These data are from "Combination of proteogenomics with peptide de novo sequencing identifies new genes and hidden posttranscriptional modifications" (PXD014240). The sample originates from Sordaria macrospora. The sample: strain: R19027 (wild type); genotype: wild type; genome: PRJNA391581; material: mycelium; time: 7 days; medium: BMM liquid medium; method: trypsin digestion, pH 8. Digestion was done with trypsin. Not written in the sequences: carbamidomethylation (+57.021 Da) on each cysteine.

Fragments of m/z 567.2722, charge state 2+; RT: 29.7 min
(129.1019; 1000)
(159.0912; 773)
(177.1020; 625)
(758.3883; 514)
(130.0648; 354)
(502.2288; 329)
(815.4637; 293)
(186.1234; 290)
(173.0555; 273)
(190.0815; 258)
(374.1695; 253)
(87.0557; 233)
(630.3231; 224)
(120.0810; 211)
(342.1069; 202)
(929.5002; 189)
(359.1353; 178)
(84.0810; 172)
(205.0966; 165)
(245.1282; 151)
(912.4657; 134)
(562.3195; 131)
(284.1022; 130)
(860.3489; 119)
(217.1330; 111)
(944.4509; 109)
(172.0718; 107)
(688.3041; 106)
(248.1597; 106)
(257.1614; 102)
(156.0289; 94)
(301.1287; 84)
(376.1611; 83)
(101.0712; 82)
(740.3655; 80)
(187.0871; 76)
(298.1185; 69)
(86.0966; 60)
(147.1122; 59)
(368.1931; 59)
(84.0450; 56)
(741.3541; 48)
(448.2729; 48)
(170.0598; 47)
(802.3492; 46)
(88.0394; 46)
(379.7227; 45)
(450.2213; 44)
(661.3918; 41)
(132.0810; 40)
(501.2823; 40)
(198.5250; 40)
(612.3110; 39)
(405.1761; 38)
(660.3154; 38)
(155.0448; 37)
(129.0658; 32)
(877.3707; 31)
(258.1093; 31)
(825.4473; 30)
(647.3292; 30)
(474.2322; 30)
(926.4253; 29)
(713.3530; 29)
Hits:
  AGKPFEQWNG, almost certain, 99%
PTMs: none
Molecular formula: C52H72N14O15
Mass error: -0.3 ppm
Share of listed intensity explained: 48%
Precursor neutral mass: 1132.530 Da
Peptide ends: one end was not made by the enzyme
Order taken from the database: A1-G2, P4-F5, N9-G10
Peaks accounted for:
immonium W	159.09
b7	758.39
PFEQ internal	502.23
y2-NH3	173.06
y2	190.08
PFE internal	374.17
immonium N	87.06
b6	630.32
immonium F	120.08
y3-NH3	359.14
immonium K-NH3	84.08
y7-NH3	860.35
b8	944.45
y2-H2O	172.07
PFEQW internal	688.30
b3	257.16
y3	376.16
a2	101.07
b7-H2O	740.37
immonium E-H2O	84.05
b7-NH3	741.35
PFEQWN internal	802.35
b5	501.28
b6-H2O	612.31
FEQ internal	405.18
b2	129.07
y7	877.37